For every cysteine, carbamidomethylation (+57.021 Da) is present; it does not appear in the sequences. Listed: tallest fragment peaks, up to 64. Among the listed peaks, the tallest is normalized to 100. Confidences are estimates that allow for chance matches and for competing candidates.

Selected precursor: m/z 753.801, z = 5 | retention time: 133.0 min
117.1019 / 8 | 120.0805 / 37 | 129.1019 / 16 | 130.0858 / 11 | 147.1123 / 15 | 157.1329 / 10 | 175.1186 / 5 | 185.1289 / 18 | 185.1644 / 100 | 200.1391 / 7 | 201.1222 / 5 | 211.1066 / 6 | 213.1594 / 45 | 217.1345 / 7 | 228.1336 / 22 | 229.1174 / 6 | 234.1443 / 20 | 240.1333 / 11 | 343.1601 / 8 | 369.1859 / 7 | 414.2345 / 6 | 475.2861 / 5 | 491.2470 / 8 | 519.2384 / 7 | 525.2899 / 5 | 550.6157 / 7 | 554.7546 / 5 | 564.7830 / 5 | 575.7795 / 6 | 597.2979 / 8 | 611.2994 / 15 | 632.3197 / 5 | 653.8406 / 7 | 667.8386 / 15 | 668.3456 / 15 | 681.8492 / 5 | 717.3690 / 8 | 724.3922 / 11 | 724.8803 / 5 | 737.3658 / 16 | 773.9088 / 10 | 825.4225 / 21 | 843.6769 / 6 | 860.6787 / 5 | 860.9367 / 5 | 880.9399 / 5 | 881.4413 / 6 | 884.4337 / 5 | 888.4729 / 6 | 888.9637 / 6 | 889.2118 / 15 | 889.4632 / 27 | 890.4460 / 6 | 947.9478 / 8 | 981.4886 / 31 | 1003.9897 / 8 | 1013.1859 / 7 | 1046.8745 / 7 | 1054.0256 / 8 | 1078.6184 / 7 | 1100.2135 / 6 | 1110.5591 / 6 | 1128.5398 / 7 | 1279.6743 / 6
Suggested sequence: LVLAACTWQRPHIIVLDEPTNYLDRDSLGALSK (90%)
Explained intensity: 38%
Bonds covered: 8 of 32
Measured neutral mass: 3763.969 Da
Assignments:
147.1123 → y1
234.1443 → y2
475.2861 → y5
825.4225 → y15^2
550.6157 → y15^3
1003.9897 → y18^2
213.1594 → b2
717.3690 → b12^2
773.9088 → b13^2
129.1019 → y1-H2O
130.0858 → y1-NH3
201.1222 → y4-NH3^2
880.9399 → y16-H2O^2
881.4413 → y16-NH3^2
1279.6743 → b11-NH3
185.1644 → a2

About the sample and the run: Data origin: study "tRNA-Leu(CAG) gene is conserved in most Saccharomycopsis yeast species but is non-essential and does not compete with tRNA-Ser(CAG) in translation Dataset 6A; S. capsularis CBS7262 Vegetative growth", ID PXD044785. Sampled organism(s): Saccharomycopsis capsularis. Experimental condition: strain: CBS7262; material: cells; time: vegetative growth, 3 days; medium: YPD agar. The peptides result from digestion with trypsin. Fragmentation was carried out by HCD, with Q Exactive as the instrument.